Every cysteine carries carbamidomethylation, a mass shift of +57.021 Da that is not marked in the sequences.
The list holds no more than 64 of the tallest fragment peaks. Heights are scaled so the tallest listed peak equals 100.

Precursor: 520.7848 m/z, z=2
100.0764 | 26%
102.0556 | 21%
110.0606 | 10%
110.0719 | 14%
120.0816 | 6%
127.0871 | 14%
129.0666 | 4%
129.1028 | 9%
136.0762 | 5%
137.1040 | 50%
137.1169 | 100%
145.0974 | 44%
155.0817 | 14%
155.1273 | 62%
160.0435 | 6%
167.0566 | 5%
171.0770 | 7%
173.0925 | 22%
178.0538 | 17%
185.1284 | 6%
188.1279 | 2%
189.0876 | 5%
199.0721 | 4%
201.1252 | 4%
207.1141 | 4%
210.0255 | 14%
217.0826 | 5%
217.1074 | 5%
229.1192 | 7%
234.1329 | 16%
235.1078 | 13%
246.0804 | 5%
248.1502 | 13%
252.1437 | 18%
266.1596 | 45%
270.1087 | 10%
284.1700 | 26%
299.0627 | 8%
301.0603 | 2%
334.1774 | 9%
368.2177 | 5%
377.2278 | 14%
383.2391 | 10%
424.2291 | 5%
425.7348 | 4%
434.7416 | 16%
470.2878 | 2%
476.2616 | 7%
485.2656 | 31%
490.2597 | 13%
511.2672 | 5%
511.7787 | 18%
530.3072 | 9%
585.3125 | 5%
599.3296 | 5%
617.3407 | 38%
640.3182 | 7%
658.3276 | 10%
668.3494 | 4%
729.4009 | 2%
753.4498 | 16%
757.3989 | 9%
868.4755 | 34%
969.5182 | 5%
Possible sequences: {"ATDK(+8.01)SFVEK(+8.01)": "99%"}
Modified residues: a heavy SILAC label on K4 and a heavy SILAC label on K9
Chemical formula: C33[13C]12H73N7[15N]4O16
Monoisotopic mass: 1039.5521 Da
Explained intensity: 71%
Bonds covered: 8 of 8
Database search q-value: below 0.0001
Order not shown by the fragments: none
Assigned peaks:
137.1169  y1-H2O
155.1273  y1
266.1596  y2-H2O
145.0974  a2
617.3407  y5
868.4755  y7
485.2656  y8^2
284.1700  y2
173.0925  b2
102.0556  imm. E
252.1437  int(DK(+8.01))
511.7787  parent-H2O^2
753.4498  y6
434.7416  y7^2
377.2278  y6^2
155.0817  b2-H2O
235.1078  int(SF)
383.2391  y3
270.1087  b3-H2O
658.3276  b6
530.3072  y4
334.1774  int(SFV)
757.3989  b7
476.2616  y8-H2O^2
640.3182  b6-H2O
229.1192  int(VE)
120.0816  imm. F
217.0826  int(TD)
599.3296  y5-H2O
424.2291  b4
969.5182  y8
189.0876  int(TD-CO)
425.7348  y7-H2O^2
207.1141  int(SF-CO)
201.1252  int(VE-CO)
199.0721  int(TD-H2O)
470.2878  int(K(+8.01)SFV)
729.4009  a7

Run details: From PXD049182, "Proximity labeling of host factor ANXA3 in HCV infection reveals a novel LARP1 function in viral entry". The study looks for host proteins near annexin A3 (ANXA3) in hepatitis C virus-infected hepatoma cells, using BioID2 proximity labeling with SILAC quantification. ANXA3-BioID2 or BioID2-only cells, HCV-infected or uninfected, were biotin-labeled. Recorded for this sample: organism: Homo sapiens; hepatitis C virus; strain: Huh7.5; material: cell lysate streptavidin pull-down; extract: biotinylated proteins, streptavidin enrichment, in-gel trypsin digest. Digestion: trypsin. Fragmentation was carried out by HCD, with Q Exactive as the instrument.